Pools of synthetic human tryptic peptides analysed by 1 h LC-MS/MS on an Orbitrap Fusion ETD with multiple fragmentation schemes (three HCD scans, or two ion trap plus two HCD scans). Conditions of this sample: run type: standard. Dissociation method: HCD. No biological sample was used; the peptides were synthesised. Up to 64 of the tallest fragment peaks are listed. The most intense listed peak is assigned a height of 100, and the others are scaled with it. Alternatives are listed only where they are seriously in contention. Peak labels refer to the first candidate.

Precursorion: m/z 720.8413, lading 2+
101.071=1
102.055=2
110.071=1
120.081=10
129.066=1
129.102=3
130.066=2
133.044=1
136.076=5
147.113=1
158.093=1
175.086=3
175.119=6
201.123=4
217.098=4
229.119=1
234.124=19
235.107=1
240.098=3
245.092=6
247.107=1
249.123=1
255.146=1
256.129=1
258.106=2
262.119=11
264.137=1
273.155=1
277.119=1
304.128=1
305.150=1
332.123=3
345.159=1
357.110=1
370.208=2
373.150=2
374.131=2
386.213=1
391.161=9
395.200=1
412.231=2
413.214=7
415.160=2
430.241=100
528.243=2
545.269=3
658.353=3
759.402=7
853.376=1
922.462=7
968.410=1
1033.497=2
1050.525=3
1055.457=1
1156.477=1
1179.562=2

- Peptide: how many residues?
  It has 12 residues.

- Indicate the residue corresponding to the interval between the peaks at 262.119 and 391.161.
  Observed difference: 129.042. Matching residue: glutamate (E). Residue mass: 129.043.

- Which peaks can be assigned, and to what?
  430.24 -> y4 | 234.12 -> a2 | 262.12 -> b2 | 120.08 -> imm. F | 391.16 -> b3 | 922.46 -> y8 | 413.21 -> y4-NH3 | 759.40 -> y7 | 175.12 -> y1 | 245.09 -> b2-NH3 | 136.08 -> imm. Y | 201.12 -> internal-LD-CO | 1050.53 -> y9 | 240.10 -> internal-EQ-H2O | 545.27 -> y5 | 658.35 -> y6 | 258.11 -> internal-EQ | 374.13 -> b3-NH3 | 102.06 -> imm. E | 1179.56 -> y10 | 528.24 -> y5-NH3 | 373.15 -> b3-H2O | 1033.50 -> y9-NH3 | 412.23 -> y4-H2O | 101.07 -> imm. Q | 249.12 -> internal-FE-CO | 256.13 -> internal-PGT | 277.12 -> internal-FE | 158.09 -> y1-NH3 | 229.12 -> internal-LD

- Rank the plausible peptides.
  NFEQYTLDPGTR [99%]

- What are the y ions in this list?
  y1, y4, y5, y6, y7, y8, y9 and y10.

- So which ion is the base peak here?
  The peak at m/z 430.241 belongs to y4, i.e. the last 4 residues (PGTR), charge 1+.

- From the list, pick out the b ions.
  b2 and b3.